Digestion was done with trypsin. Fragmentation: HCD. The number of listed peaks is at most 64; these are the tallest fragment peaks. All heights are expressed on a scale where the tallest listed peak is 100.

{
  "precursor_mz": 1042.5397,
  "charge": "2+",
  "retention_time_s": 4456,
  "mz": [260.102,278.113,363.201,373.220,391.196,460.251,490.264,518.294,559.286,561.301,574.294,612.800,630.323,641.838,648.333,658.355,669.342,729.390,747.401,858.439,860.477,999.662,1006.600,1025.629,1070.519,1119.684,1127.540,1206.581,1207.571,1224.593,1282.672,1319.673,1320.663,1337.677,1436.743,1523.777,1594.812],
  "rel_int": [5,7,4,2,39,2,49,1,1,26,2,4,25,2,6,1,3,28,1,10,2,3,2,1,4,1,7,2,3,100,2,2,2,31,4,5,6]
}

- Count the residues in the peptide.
  Residue count: 20.

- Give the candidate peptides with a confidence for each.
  {"[Carbamyl]-SFLVASVLPGPDGNINSPTR": "99%"}

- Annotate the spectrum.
  260.102 = b2-H2O | 278.113 = b2 | 363.201 = a3 | 373.220 = y3 | 391.196 = b3 | 460.251 = y4 | 490.264 = b4 | 561.301 = b5 | 574.294 = y5 | 612.800 = y12++ | 630.323 = b6-H2O | 648.333 = b6 | 669.342 = y13++ | 729.390 = b7-H2O | 747.401 = b7 | 858.439 = y8 | 860.477 = b8 | 1070.519 = y10 | 1127.540 = y11 | 1206.581 = y12-H2O | 1207.571 = y12-NH3 | 1224.593 = y12 | 1319.673 = y13-H2O | 1337.677 = y13 | 1436.743 = y14 | 1523.777 = y15 | 1594.812 = y16

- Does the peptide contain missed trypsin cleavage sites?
  It has none.